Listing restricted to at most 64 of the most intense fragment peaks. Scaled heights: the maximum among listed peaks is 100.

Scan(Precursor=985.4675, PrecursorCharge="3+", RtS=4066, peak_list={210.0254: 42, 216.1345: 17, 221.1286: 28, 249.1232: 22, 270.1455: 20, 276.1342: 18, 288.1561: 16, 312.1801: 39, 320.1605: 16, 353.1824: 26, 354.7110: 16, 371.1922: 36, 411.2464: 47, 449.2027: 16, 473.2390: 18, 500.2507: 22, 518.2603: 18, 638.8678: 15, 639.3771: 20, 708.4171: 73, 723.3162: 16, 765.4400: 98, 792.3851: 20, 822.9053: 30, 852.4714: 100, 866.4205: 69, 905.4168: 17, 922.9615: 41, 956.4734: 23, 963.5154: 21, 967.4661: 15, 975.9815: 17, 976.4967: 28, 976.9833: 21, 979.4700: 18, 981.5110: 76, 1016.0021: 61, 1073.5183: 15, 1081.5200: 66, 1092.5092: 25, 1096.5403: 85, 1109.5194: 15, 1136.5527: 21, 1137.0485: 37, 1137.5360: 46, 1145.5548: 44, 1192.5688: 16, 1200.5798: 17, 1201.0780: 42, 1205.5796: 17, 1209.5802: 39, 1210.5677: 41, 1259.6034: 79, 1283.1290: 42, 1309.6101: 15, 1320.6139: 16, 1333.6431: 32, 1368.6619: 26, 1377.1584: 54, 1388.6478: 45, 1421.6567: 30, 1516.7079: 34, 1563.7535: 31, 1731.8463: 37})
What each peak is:
216.13 internal-SK
221.13 internal-TF-CO
249.12 internal-TF
270.15 b(3)-H2O
276.13 internal-FQ
288.16 b(3)
312.18 y(2)
354.71 y(6)²⁺
371.19 b(4)-H2O
411.25 y(3)
473.24 internal-SKQE
518.26 b(5)-H2O
708.42 y(6)
765.44 y(7)
792.39 b(7)
822.91 y(14)²⁺
852.47 y(8)
866.42 y(15)²⁺
905.42 b(8)-H2O
922.96 y(16)²⁺
979.47 p-NH3³⁺
981.51 y(9)
1016.00 y(17)²⁺
1081.52 y(18)²⁺
1096.54 y(10)
1109.52 b(9)
1136.55 y(19)-H2O²⁺
1137.05 y(19)-NH3²⁺
1145.55 y(19)²⁺
1200.58 y(20)-H2O²⁺
1201.08 y(20)-NH3²⁺
1205.58 b(10)-NH3
1209.58 y(20)²⁺
1259.60 y(11)
1283.13 y(21)²⁺
1333.64 y(22)²⁺
1377.16 y(23)²⁺
1388.65 y(12)
1516.71 y(13)
1731.85 y(15)
Candidates:
* SLSTFQQMWISKQEYDESGPSIVHR as its M+1 isotope	90%
Mods: none
Molecular formula: C130H197N35O42S
Matched intensity: 74%
Neutral mass: 2953.381 Da (M+1 peak)
Order taken from the database: S1-L2, P20-I22, H24-R25

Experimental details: The specimen is from Homo sapiens. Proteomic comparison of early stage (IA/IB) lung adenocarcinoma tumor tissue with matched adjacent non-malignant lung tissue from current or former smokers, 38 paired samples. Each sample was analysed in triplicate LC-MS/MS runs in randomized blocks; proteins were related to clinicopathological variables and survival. Sample details: material: lung tissue; clinical group: adjacent non-malignant lung tissue; method: nanoLC-MS/MS, Q Exactive Plus, data-dependent, label-free. Peptides were fragmented with HCD.